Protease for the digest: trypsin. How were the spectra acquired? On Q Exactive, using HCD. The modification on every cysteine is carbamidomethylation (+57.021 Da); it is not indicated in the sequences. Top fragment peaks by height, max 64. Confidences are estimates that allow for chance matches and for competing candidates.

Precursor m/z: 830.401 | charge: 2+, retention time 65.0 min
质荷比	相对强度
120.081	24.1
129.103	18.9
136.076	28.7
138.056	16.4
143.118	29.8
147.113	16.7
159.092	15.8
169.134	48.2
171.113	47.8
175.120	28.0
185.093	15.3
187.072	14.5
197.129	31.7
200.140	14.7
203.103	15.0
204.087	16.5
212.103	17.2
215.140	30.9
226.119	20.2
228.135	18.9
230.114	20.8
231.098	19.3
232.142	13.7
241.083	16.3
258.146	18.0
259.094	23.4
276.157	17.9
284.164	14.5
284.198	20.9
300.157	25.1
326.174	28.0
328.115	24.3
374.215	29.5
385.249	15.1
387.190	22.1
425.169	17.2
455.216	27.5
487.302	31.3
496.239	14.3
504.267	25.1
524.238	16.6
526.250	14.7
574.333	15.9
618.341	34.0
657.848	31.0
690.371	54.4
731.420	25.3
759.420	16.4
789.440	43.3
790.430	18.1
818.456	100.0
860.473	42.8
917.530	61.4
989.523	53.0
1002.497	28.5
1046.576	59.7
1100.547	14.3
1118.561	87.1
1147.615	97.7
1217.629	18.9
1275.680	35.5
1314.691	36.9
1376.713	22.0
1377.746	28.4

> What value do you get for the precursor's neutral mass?
First m/z − 1.00728, then × 2: 1658.787 Da.

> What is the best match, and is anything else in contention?
1. EESPVEEAVSVVEEK, secure, 99%

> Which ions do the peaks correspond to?
m/z 129.103: y1-H2O
m/z 147.113: y1
m/z 231.098: a2
m/z 241.083: b2-H2O
m/z 258.146: y2-H2O
m/z 259.094: b2
m/z 276.157: y2
m/z 284.164: internal-SPV
m/z 300.157: internal-EAV
m/z 326.174: internal-PVE
m/z 328.115: b3-H2O
m/z 385.249: internal-VSVV
m/z 387.190: y3-H2O
m/z 425.169: b4-H2O
m/z 455.216: internal-PVEE
m/z 504.267: y4
m/z 524.238: b5-H2O
m/z 526.250: internal-PVEEA
m/z 657.848: y12++
m/z 690.371: y6
m/z 789.440: y7
m/z 860.473: y8
m/z 989.523: y9
m/z 1100.547: y10-H2O
m/z 1118.561: y10
m/z 1217.629: y11
m/z 1314.691: y12

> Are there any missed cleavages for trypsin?
It has none.

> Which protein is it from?
Cytochrome c oxidase subunit 6b-1 (COX6B-1, Q9S7L9, Arabidopsis thaliana), residues 54 to 68; it is shared, with other genes numbering 1.

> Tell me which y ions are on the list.
y1, y2, y4, y6, y7, y8, y9, y10, y11 and y12.

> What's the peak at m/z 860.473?
The signal at m/z 860.473 is annotated y8: the last 8 residues (AVSVVEEK), charge 1+.